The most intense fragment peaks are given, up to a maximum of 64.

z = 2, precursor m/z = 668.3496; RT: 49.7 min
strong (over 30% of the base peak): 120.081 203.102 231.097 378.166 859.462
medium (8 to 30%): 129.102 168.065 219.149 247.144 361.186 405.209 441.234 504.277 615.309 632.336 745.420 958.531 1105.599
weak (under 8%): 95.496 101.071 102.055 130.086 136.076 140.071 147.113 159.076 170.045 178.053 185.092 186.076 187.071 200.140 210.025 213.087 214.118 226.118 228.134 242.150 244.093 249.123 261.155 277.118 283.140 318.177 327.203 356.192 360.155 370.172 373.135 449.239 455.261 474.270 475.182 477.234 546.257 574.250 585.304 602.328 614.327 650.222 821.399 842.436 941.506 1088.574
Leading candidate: TEFVNLQVSGNK
Confidence: 99%
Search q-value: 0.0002; Species: Porites lobata
Explained peaks: 231.097 (b2) | 203.102 (a2) | 859.462 (y8) | 120.081 (immonium F) | 378.166 (b3) | 405.209 (y4) | 219.149 (internal-FV-CO) | 1105.599 (y10) | 958.531 (y9) | 632.336 (y6) | 504.277 (y5) | 745.420 (y7) | 129.102 (y1-H2O) | 615.309 (y6-NH3) | 247.144 (internal-FV) | 361.186 (internal-FVN) | 318.177 (y3) | 147.113 (y1) | 101.071 (immonium Q) | 842.436 (y8-NH3) | 228.134 (internal-NL) | 455.261 (internal-VNLQ) | 356.192 (internal-NLQ) | 360.155 (b3-H2O) | 574.250 (b5-NH3) | 614.327 (y6-H2O) | 261.155 (y2) | 200.140 (internal-NL-CO) | 449.239 (a4) | 102.055 (immonium E) | 214.118 (internal-VN) | 477.234 (b4) | 1088.574 (y10-NH3) | 130.086 (y1-NH3) | 213.087 (b2-H2O) | 474.270 (internal-FVNL) | 277.118 (internal-EF) | 249.123 (internal-EF-CO) | 242.150 (internal-LQ) | 941.506 (y9-NH3) | 327.203 (internal-VNL)

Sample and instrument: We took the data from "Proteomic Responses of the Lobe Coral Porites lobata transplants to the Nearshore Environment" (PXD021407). Species of origin: Porites lobata. Sample details: material: coral fragment; extract: host S9 post-mitochondrial protein fraction, tryptic digest. Proteolytic enzyme: trypsin. Setup: Q Exactive, HCD.